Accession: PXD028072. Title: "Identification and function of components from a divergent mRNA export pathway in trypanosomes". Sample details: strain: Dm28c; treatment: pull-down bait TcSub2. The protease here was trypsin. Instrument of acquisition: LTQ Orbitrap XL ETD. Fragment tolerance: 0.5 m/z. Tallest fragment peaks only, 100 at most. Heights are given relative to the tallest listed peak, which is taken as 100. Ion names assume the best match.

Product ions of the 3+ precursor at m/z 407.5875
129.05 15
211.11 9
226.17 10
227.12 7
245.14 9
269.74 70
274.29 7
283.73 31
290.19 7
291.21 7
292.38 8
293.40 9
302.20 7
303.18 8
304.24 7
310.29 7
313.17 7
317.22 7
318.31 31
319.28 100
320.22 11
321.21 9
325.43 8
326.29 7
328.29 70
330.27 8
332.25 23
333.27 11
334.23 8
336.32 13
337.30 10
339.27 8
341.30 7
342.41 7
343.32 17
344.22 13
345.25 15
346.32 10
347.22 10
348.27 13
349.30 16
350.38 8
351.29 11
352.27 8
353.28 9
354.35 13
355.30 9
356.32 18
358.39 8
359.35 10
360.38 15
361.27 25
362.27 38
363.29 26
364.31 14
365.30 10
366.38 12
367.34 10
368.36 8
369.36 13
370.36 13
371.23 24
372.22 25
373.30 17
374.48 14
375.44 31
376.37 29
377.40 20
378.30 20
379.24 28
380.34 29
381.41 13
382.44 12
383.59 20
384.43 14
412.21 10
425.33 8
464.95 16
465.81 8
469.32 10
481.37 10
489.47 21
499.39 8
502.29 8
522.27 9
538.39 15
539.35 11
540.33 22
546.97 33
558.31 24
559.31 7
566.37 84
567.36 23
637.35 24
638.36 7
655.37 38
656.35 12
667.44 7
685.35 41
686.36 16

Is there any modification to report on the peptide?
No modification to report.

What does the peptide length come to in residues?
Peptide length = 11 residues.

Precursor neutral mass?
From (m/z − 1.00728) × 3 we get 1219.741 Da.

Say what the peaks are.
- 372.22: y3 +KPK
- 558.31: y5 +GE
- 655.37: y6 +P
- 356.32: b3 +ARK
- 566.37: b5 +PL
- 283.73: b5^2
- 489.47: b9^2
- 328.29: y6^2 or a3
- 332.25: b6^2 or y9^3
- 559.31: y5+i
- 567.36: b5+i
- 656.35: y6+i

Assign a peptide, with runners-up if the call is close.
1. ARKPLPGEKPK 0.99

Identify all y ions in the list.
y3, y5 and y6.

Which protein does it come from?
Methyltransferase (C4B63_101g10, A0A2V2USR8), residues 348 to 358; number of other genes with the same peptide: 4.

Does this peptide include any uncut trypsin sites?
Count: 1. Location: after R2.

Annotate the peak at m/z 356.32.
m/z 356.32 is identified as b3, representing the first 3 residues (ARK), charge 1+.